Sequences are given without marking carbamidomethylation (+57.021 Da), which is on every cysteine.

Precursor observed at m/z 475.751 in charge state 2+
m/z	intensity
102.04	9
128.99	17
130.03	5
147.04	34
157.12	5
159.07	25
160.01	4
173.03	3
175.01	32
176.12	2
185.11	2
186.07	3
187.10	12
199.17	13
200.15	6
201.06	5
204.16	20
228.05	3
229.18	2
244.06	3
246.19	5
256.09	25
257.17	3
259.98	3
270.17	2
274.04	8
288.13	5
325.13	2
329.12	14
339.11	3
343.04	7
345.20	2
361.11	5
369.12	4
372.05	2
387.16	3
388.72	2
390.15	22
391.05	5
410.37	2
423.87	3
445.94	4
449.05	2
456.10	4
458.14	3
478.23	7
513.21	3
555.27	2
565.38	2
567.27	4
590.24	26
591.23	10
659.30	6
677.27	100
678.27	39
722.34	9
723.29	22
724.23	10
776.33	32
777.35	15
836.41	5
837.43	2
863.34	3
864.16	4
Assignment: SSVSLSWGK (confidence 0.90); or TTASTSQVR (confidence 0.05)
Different peptides fit this precursor.
Mods: none
Formula: C42H67N11O14
Calculated monoisotopic mass: 949.4869 Da
Share of listed intensity explained: 71%
Bond coverage: 6 of 8
Observed mass: 949.487 Da
Fragment assignments, assuming the first: 677.27 y6 | 678.27 y6 isotope | 147.04 y1 or a2 | 776.33 y7 | 175.01 b2 | 590.24 y5 | 159.07 Imm-W | 256.09 b3-H2O | 390.15 y3 | 204.16 y2 | 128.99 y1-H2O | 777.35 y7 isotope | 187.10 y2-NH3 | 591.23 y5 isotope | 274.04 b3 | 343.04 b4-H2O | 659.30 y6-H2O | 391.05 y3 isotope | 361.11 b4 | 157.12 b2-H2O | 456.10 b5-H2O | 863.34 y8 | 339.11 y6++ | 186.07 y2-H2O

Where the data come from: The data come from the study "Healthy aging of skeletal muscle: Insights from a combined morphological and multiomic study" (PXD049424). Organism: Homo sapiens. Sample conditions: material: skeletal muscle biopsy; clinical group: healthy (no neuromuscular disorder); extract: whole tissue protein lysate, tryptic digest. Proteolysis: trypsin. Data were collected with HCD fragmentation on Orbitrap Fusion Lumos. Low-resolution MS/MS; allow 0.5 m/z on fragment masses.